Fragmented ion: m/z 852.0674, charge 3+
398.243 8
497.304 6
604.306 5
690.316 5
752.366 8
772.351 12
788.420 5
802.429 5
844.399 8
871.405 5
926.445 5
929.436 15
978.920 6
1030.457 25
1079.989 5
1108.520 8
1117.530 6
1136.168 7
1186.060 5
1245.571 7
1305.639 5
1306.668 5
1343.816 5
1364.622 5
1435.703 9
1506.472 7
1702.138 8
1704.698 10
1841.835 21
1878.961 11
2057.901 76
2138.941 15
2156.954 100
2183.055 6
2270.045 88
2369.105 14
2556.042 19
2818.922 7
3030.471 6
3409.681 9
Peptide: ANVIVTDWYGAHGDDPYTLQYR [0.90]
PTMs: none
Molecular formula: C116H164N30O36
Calculated monoisotopic mass: 2553.1925 Da
Share of listed intensity explained: 58%
Bond coverage: 7 of 21
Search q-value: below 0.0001
Source protein: Calcium-activated chloride channel regulator 2 (CLCA2, Q9UQC9)
Species: Homo sapiens
Precursor neutral mass: 2553.180 Da
Residues the ladder does not order: A1-N2, W8-A11, H12-R22
Interpreted peaks: 398.243 b4; 497.304 b5; 978.920 y16^2+; 1364.622 y11; 1841.835 y15; 2057.901 y17; 2138.941 y18-18; 2156.954 y18; 2270.045 y19; 2369.105 y20

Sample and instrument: The sample originates from Homo sapiens. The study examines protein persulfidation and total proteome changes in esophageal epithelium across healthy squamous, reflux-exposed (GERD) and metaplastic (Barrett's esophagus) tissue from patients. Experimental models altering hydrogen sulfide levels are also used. Experimental condition: material: esophageal biopsy. The proteins underwent trypsin digestion. Mass spectrometer used: timsTOF Pro 2.